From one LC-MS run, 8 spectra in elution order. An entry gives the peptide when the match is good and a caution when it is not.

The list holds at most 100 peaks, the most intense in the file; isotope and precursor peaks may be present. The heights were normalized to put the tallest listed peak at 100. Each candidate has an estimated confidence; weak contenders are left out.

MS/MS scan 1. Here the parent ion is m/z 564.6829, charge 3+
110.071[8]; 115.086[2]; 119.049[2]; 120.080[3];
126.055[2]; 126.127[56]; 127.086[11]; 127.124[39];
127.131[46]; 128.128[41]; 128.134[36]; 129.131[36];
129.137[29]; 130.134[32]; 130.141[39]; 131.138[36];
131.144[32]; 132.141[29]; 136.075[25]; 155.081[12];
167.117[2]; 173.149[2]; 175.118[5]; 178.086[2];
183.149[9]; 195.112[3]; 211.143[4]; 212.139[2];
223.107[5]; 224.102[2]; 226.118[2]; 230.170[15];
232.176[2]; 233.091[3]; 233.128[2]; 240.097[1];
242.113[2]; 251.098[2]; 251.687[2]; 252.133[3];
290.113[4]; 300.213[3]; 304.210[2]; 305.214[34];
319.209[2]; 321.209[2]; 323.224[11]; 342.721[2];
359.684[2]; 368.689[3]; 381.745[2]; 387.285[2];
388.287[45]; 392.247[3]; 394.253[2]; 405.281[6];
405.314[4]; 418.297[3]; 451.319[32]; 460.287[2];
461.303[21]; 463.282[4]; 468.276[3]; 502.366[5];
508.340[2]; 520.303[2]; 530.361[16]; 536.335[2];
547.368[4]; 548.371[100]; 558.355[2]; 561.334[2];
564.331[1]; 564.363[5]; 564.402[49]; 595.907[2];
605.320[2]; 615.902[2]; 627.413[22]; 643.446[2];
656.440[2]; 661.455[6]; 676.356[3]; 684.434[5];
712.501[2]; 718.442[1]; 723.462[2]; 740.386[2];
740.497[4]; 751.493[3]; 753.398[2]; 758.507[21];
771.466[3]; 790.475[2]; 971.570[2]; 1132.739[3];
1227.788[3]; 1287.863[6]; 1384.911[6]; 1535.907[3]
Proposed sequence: YSGPPK(tmtpro)PLPK(tmtpro) (prob. 99%)
Calculated mass: 1691.0267 Da
Precursor error: +0.1 ppm
Bonds covered: 7 of 9
Stretches of unproven order: Y1-G3
Assignments: {"548.371": "y2", "126.127": "reporter", "127.131": "reporter", "128.128": "reporter", "127.124": "reporter", "130.141": "reporter", "128.134": "reporter", "129.131": "reporter", "131.138": "reporter", "305.214": "cleaved tag", "131.144": "reporter", "130.134": "reporter", "451.319": "y1", "129.137": "reporter", "132.141": "reporter", "136.075": "imm(Y)", "627.413": "int(PPK(tmtpro))", "758.507": "y4", "530.361": "y2-H2O", "1384.911": "y7", "661.455": "y3", "1287.863": "y6", "684.434": "int(GPPK(tmtpro))", "223.107": "a2", "740.497": "y4-H2O", "290.113": "b3-H2O", "233.091": "b2-H2O", "252.133": "int(GPP)", "595.907": "y5^2+", "224.102": "int(SGP-H2O)", "242.113": "int(SGP)", "643.446": "y3-H2O"}

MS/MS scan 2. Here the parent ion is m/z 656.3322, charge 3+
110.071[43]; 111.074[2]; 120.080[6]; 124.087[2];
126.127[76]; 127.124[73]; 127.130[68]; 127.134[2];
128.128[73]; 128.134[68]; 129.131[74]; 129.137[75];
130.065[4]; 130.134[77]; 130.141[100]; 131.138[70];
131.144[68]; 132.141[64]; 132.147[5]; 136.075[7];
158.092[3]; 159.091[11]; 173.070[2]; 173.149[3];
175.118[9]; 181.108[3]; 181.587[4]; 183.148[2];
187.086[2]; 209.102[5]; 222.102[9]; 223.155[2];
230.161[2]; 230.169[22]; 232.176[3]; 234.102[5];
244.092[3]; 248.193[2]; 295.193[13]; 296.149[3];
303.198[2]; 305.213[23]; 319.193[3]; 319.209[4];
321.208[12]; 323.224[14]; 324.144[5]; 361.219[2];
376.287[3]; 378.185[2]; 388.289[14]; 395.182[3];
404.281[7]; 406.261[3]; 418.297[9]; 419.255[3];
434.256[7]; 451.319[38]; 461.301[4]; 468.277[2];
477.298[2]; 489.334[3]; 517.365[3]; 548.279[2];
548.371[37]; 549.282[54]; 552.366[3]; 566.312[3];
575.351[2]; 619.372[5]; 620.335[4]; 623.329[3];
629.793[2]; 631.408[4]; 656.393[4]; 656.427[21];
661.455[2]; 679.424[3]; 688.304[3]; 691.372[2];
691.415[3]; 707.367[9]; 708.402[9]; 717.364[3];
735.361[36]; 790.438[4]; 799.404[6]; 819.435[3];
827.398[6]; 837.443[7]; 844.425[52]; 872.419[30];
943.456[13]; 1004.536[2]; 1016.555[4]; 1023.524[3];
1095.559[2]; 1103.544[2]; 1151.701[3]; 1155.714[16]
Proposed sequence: (tmtpro)-EDWHAWEC(cam)PK(tmtpro) as its M+1 isotope (prob. 99%)
Calculated mass: 1964.9700 Da
Bonds covered: 9 of 9
Stretches of unproven order: none
Assignments: {"130.141": "reporter", "130.134": "reporter", "126.127": "reporter", "129.137": "reporter", "129.131": "reporter", "127.124": "reporter", "128.128": "reporter", "131.138": "reporter", "127.130": "reporter", "128.134": "reporter", "131.144": "reporter", "132.141": "reporter", "549.282": "b2", "844.425": "a4", "110.071": "imm(H)", "451.319": "y1", "548.371": "y2", "735.361": "b3", "872.419": "b4", "305.213": "cleaved tag", "943.456": "b5", "159.091": "imm(W)", "707.367": "a3", "708.402": "y3", "434.256": "b1", "837.443": "y4", "324.144": "int(WH)", "209.102": "int(HA)", "132.147": "reporter", "296.149": "int(WH-CO)", "181.108": "int(HA-CO)", "395.182": "int(WHA)", "819.435": "y4-H2O", "406.261": "a1", "1023.524": "y5", "691.372": "y3-NH3", "111.074": "imm(H) isotope", "629.793": "b7^2+", "127.134": "reporter"}

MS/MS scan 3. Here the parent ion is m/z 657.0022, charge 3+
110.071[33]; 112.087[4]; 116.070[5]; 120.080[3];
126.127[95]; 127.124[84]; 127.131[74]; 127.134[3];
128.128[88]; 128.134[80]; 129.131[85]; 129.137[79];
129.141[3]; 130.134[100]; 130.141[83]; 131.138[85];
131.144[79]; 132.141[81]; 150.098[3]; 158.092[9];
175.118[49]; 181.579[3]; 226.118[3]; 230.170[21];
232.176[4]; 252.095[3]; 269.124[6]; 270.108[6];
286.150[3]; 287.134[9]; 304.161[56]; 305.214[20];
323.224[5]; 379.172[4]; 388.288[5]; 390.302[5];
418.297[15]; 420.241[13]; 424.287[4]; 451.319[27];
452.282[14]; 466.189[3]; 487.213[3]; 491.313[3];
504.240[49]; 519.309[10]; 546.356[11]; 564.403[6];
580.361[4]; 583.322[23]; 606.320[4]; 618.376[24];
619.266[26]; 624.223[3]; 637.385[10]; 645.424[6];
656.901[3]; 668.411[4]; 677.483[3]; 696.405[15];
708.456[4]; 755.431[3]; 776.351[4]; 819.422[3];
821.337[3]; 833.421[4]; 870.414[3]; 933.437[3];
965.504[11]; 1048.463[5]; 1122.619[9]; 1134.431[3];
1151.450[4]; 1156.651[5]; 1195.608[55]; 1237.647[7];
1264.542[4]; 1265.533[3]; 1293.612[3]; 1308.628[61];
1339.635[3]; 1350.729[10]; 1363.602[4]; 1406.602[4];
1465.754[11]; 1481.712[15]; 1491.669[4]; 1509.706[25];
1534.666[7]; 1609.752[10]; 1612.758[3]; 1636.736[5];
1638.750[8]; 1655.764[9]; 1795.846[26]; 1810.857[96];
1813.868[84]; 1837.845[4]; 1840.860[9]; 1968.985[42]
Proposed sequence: (tmtpro)-IQVLQQQADDAEER with a sodium ion in place of a proton (+21.982 Da); the site is not settled (prob. 90%)
Assignments: {"130.134": "reporter", "126.127": "reporter", "128.128": "reporter", "129.131": "reporter", "131.138": "reporter", "127.124": "reporter", "130.141": "reporter", "132.141": "reporter", "128.134": "reporter", "129.137": "reporter", "131.144": "reporter", "127.131": "reporter", "304.161": "y2", "175.118": "y1", "504.240": "y4", "1968.985": "precursor", "619.266": "y5", "305.214": "cleaved tag", "418.297": "b1", "546.356": "b2", "1465.754": "b10", "1350.729": "b9", "287.134": "y2-NH3", "158.092": "y1-NH3", "1534.666": "y13-NH3", "645.424": "b3", "390.302": "a1", "1406.602": "y12-NH3", "112.087": "imm(R-NH3)", "776.351": "y13^2+", "129.141": "reporter", "286.150": "y2-H2O", "127.134": "reporter", "487.213": "y4-NH3"}

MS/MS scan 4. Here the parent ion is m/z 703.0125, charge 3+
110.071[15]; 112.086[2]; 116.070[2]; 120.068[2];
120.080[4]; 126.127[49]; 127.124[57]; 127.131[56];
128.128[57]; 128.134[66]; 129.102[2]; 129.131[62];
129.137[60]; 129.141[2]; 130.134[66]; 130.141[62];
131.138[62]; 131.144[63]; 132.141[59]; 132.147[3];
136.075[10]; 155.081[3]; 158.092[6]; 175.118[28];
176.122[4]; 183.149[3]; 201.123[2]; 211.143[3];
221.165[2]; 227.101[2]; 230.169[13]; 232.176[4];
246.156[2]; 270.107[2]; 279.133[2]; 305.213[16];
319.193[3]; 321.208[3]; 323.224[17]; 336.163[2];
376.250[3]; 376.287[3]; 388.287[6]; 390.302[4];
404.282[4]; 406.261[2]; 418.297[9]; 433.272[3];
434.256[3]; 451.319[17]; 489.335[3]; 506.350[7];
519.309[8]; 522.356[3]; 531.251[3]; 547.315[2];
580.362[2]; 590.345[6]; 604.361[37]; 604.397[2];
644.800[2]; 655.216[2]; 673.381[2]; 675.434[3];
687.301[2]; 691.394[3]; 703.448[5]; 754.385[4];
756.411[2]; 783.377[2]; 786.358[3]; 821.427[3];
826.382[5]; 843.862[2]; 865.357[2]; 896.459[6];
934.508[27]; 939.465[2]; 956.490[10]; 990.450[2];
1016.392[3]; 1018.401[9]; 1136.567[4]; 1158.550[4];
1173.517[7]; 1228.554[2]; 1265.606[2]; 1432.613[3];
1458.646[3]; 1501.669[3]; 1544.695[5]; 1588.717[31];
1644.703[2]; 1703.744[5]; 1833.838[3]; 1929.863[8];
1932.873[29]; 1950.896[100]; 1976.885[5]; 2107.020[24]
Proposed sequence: (tmtpro)-VDATEESDLAQQYGVR and a sodium ion in place of a proton (+21.982 Da), position not fixed by the fragments (prob. 90%)
Assignments: {"128.134": "reporter", "130.134": "reporter", "131.144": "reporter", "129.131": "reporter", "131.138": "reporter", "130.141": "reporter", "129.137": "reporter", "132.141": "reporter", "127.124": "reporter", "128.128": "reporter", "127.131": "reporter", "126.127": "reporter", "1588.717": "y14", "175.118": "y1", "934.508": "y8", "2107.020": "precursor", "305.213": "cleaved tag", "136.075": "imm(Y)", "519.309": "b2", "1173.517": "b8", "158.092": "y1-NH3", "590.345": "b3", "1703.744": "y15", "1136.567": "y10", "404.282": "b1", "176.122": "y1 isotope", "1833.838": "b14", "376.287": "a1", "132.147": "reporter", "691.394": "b4", "821.427": "y7", "843.862": "y15-NH3^2+", "129.141": "reporter", "112.086": "imm(R-NH3)", "1265.606": "y11", "673.381": "b4-H2O"}

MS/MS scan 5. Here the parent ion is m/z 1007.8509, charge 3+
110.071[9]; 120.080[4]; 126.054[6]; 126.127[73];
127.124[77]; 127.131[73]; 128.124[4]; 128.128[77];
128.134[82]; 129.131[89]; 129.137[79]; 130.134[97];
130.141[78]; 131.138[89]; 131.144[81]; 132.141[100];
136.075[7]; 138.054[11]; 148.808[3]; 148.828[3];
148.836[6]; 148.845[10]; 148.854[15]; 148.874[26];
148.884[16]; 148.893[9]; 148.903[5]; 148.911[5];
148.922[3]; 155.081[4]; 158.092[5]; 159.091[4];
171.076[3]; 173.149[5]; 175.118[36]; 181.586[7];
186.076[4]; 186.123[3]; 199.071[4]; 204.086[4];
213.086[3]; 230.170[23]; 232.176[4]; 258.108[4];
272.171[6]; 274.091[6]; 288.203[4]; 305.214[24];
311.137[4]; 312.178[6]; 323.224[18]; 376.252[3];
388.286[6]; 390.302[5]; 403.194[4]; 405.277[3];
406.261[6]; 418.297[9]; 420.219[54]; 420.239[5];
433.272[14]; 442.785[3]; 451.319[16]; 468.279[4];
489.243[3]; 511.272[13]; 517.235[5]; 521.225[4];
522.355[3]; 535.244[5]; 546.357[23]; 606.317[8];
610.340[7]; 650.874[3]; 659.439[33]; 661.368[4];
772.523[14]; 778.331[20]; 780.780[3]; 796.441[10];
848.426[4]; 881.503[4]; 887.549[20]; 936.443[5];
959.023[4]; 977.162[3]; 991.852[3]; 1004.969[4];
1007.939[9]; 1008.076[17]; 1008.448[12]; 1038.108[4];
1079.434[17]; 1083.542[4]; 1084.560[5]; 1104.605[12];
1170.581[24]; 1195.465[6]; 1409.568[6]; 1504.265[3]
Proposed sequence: (tmtpro)-QLLLDC(cam)GLGNGSSTESGTESVVAQHR as its M+2 isotope (prob. 75%); alternatively (tmtpro)-QLLLDC(cam)GLGN(deam)GSSTESGTESVVAQHR as its M+1 isotope (prob. 15%)
Either deamidation, or the instrument picked a heavier isotope.
Assignments under the best match: {"132.141": "reporter", "130.134": "reporter", "131.138": "reporter", "129.131": "reporter", "128.134": "reporter", "131.144": "reporter", "129.137": "reporter", "130.141": "reporter", "127.124": "reporter", "128.128": "reporter", "127.131": "reporter", "126.127": "reporter", "175.118": "y1", "659.439": "b3", "1170.581": "y11", "305.214": "cleaved tag", "546.357": "b2", "887.549": "b5", "433.272": "b1", "772.523": "b4", "511.272": "y4", "1104.605": "b7", "796.441": "y7", "110.071": "imm(H)", "610.340": "y5", "312.178": "y2", "158.092": "y1-NH3", "128.124": "reporter", "1083.542": "y10", "405.277": "a1"}

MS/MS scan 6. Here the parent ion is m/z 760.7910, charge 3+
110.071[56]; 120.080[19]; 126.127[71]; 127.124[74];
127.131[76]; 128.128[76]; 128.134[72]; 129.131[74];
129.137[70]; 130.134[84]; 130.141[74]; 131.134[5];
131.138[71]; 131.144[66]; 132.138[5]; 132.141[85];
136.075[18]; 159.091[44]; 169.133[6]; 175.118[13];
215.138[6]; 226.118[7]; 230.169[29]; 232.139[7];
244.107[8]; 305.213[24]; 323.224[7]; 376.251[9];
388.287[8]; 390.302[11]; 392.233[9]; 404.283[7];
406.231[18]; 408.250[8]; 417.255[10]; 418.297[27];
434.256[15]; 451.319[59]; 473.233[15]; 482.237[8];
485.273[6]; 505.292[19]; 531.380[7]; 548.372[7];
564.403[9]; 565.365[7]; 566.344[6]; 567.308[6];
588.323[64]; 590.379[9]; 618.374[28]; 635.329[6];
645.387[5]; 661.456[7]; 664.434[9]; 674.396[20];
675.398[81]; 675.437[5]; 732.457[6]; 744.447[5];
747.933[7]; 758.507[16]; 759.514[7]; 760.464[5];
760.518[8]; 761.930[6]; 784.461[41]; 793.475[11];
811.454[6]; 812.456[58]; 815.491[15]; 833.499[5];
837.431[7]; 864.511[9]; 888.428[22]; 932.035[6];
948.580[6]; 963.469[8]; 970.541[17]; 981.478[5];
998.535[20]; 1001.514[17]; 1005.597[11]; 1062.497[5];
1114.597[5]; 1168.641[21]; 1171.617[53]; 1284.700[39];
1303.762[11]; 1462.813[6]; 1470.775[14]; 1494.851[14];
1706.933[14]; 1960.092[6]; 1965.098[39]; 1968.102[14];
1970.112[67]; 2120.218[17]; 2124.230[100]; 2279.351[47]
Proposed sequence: not identified

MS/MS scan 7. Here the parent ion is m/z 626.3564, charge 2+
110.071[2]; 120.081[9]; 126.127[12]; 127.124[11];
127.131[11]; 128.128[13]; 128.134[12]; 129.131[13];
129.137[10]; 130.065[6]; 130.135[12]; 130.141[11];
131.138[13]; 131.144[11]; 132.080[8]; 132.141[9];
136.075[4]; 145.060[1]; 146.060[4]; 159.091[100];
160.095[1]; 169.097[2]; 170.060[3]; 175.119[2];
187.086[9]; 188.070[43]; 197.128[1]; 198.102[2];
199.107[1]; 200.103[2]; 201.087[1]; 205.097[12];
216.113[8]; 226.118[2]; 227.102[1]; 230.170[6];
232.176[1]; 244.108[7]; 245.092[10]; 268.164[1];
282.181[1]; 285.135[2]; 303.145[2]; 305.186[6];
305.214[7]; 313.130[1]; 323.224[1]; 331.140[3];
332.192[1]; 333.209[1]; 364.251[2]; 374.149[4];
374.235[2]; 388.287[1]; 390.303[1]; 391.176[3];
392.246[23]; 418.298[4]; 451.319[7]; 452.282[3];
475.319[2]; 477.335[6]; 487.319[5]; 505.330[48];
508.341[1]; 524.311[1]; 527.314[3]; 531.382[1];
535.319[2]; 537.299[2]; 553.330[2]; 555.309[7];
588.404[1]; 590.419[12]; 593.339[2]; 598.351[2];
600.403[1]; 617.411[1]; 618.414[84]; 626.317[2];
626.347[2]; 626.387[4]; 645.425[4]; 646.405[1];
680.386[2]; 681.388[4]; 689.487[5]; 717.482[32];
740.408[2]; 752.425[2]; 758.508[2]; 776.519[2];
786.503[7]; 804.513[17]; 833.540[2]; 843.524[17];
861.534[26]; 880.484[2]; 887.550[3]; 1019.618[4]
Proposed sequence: (tmtpro)-SLLVSGWW (prob. 99%)
Calculated mass: 1250.6984 Da
Precursor error: -0.1 ppm
Bonds covered: 7 of 7
Stretches of unproven order: none
Assignments: {"159.091": "imm(W)", "618.414": "b3", "505.330": "b2", "717.482": "b4", "861.534": "b6", "392.246": "b1", "843.524": "b6-H2O", "804.513": "b5", "131.138": "reporter", "129.131": "reporter", "128.128": "reporter", "205.097": "y1", "128.134": "reporter", "590.419": "a3", "126.127": "reporter", "130.135": "reporter", "130.141": "reporter", "127.124": "reporter", "131.144": "reporter", "127.131": "reporter", "129.137": "reporter", "187.086": "y1-H2O", "132.141": "reporter", "216.113": "int(GW-CO)", "244.108": "int(GW)", "305.214": "cleaved tag", "786.503": "b5-H2O", "477.335": "a2", "689.487": "a4", "487.319": "b2-H2O", "331.140": "int(SGW)", "391.176": "y2", "364.251": "a1", "776.519": "a5", "833.540": "a6", "600.403": "b3-H2O", "145.060": "int(SG)", "313.130": "int(SGW-H2O)", "160.095": "imm(W) isotope"}

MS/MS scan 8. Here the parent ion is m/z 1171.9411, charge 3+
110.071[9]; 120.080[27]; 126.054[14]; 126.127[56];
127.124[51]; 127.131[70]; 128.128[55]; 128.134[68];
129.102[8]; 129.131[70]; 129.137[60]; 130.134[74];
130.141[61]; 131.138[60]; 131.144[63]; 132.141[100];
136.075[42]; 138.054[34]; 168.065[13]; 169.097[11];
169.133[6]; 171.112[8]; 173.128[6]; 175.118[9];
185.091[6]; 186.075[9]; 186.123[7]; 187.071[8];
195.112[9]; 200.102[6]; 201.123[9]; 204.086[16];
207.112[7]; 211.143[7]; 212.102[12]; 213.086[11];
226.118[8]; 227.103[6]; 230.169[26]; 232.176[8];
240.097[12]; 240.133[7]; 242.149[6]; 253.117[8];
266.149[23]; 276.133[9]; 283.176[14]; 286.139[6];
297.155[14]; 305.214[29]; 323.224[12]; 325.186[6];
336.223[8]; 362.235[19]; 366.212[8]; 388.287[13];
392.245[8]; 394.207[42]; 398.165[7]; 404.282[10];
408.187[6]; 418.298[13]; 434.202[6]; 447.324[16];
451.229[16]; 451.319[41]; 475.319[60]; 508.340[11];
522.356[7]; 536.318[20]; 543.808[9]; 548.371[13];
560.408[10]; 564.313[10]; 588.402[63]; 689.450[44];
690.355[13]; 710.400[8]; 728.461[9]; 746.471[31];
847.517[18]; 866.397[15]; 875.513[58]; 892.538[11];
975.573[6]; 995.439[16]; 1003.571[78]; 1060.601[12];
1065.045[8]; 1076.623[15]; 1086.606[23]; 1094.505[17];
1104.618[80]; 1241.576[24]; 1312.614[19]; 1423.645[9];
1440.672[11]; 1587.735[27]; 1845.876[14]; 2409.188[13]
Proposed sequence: (tmtpro)-GLLTGEQTPPAQGLGSLFQAFVEREEQAYA as its M+2 isotope (prob. 99%)
Calculated mass: 3510.7956 Da
Bonds covered: 16 of 29
Stretches of unproven order: P9-L17, R24-A28, Y29-A30
Assignments: {"132.141": "reporter", "1104.618": "b8", "1003.571": "b7", "130.134": "reporter", "129.131": "reporter", "127.131": "reporter", "128.134": "reporter", "131.144": "reporter", "588.402": "b3", "130.141": "reporter", "129.137": "reporter", "131.138": "reporter", "475.319": "b2", "875.513": "b6", "126.127": "reporter", "128.128": "reporter", "127.124": "reporter", "689.450": "b4", "136.075": "imm(Y)", "394.207": "int(PPAQ)", "746.471": "b5", "305.214": "cleaved tag", "120.080": "imm(F)", "1587.735": "y13", "1241.576": "y10", "266.149": "int(PPA)", "1086.606": "b8-H2O", "362.235": "b1", "1312.614": "y11", "847.517": "a6", "1094.505": "y9", "447.324": "a2", "995.439": "y8", "451.229": "int(PPAQG)", "866.397": "y7", "1076.623": "a8", "297.155": "int(PAQ)", "169.097": "int(PA)", "1440.672": "y12", "564.313": "int(PPAQGL)", "560.408": "a3", "1423.645": "y12-NH3", "276.133": "int(FQ)", "195.112": "int(PP)", "201.123": "int(SL)", "728.461": "b5-H2O", "171.112": "int(GL)", "187.071": "int(GE)", "253.117": "y2", "173.128": "int(SL-CO)", "200.102": "int(AQ)", "434.202": "y4-H2O", "975.573": "a7"}

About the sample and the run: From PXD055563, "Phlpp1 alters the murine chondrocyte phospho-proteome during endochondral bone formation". Sample from Mus musculus. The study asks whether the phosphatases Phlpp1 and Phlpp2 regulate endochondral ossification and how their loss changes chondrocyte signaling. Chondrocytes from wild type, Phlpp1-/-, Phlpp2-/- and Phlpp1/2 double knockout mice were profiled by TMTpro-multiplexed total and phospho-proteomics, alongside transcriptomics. Experimental condition: material: chondrocytes; extract: total protein (unenriched); fraction: 11. Enzyme used for proteolysis: trypsin. The mass spectrometer used for acquisition was Orbitrap Fusion Lumos.